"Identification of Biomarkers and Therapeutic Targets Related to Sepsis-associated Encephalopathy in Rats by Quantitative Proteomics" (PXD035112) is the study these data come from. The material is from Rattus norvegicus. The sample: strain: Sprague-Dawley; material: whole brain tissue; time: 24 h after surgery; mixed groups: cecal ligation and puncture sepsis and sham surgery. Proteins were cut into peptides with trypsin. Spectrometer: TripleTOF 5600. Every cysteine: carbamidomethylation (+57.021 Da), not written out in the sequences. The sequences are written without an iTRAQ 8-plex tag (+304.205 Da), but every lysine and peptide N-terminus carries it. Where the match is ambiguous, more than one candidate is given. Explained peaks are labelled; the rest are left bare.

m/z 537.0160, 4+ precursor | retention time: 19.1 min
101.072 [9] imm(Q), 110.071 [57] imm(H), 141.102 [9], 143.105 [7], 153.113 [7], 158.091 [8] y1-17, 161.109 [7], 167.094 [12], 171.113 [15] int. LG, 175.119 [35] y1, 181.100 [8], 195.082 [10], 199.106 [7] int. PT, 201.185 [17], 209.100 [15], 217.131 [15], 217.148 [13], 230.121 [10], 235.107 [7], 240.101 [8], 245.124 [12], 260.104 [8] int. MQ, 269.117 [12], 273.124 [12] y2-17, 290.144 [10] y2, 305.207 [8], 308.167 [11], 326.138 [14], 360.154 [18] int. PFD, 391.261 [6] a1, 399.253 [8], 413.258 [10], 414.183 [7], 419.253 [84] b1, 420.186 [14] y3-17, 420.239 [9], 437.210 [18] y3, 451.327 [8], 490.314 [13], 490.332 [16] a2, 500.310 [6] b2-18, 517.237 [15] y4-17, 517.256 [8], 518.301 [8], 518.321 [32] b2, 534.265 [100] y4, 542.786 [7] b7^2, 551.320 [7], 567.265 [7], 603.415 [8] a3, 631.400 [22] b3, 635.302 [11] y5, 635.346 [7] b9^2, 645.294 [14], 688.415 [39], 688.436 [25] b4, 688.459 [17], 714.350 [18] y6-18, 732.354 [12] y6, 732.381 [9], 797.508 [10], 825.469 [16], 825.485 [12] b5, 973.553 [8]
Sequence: NVLGHMQQGGSPTPFDR
Reliability: 99%
PTMs: only the fixed ones | Calculated monoisotopic mass: 2144.0740 Da | Mass error: -18.2 ppm | Share of listed intensity explained: 60% | Cleavages seen: 13 of 16 | Measured neutral mass: 2144.035 Da | Order not shown by the fragments: M6-Q7, Q8-G9, G10-S11